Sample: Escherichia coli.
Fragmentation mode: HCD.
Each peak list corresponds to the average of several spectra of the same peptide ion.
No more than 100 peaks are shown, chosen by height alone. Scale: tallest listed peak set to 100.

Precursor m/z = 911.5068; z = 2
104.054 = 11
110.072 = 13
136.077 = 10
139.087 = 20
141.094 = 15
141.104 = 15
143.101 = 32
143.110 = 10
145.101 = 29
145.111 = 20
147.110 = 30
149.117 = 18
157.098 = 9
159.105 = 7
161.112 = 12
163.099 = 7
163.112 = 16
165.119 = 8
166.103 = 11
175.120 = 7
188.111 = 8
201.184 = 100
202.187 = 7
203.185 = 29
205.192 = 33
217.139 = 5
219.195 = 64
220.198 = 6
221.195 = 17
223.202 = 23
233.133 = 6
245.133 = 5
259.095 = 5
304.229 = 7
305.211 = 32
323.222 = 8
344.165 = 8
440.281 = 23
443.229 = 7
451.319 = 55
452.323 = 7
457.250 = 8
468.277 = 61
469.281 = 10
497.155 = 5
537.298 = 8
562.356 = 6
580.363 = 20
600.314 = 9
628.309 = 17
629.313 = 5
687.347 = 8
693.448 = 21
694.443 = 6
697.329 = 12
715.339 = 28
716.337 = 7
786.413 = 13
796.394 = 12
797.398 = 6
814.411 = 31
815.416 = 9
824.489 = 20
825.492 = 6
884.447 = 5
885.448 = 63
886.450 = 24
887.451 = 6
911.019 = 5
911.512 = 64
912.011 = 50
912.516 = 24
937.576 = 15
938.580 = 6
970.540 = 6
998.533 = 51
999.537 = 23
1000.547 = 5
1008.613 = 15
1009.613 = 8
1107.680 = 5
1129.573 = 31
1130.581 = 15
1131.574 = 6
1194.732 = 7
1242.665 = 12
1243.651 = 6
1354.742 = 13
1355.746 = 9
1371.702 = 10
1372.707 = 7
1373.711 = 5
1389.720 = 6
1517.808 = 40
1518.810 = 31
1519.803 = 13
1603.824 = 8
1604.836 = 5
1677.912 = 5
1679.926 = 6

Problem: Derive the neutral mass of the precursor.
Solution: Subtract 1.00728 from the m/z and multiply the result by 2: 1820.999 Da.

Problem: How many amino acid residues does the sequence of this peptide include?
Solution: A total of 10 residues.

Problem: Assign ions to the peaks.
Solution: y(1) (451.319), y(2) (580.363), y(3) (693.448), y(4) (824.489), y(5) (937.576), y(6) (1008.613), y(7) (1107.680), y(9) (1354.742), b(1) (468.277), b(2) (628.309), b(3) (715.339), b(4) (814.411), b(5) (885.448), b(6) (998.533), b(7) (1129.573), b(8) (1242.665), b(9) (1371.702), y(2)-H2O (562.356), b(3)-H2O (697.329), b(4)-H2O (796.394), a(1) (440.281), a(2) (600.314), a(3) (687.347), a(4) (786.413), a(6) (970.540), precursor^2+ (911.512), M immonium (104.054), Y immonium (136.077), tag ion (305.211), y(1) isotope (452.323), b(1) isotope (469.281), b(2) isotope (629.313), y(3) isotope (694.443), b(3) isotope (716.337), b(4)-H2O isotope (797.398), b(4) isotope (815.416), y(4) isotope (825.492), b(5) isotope (886.450), b(5) 2nd isotope (887.451), precursor^2+ isotope (912.011), precursor^2+ 2nd isotope (912.516), y(5) isotope (938.580), b(6) isotope (999.537), b(6) 2nd isotope (1000.547), y(6) isotope (1009.613), b(7) isotope (1130.581), b(7) 2nd isotope (1131.574), b(8) isotope (1243.651), y(9) isotope (1355.746), b(9) isotope (1372.707), b(9) 2nd isotope (1373.711)

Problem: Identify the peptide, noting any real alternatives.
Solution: {"(+304.21)-YC(+57.02)SVALMLEK(+304.21)": "99%"}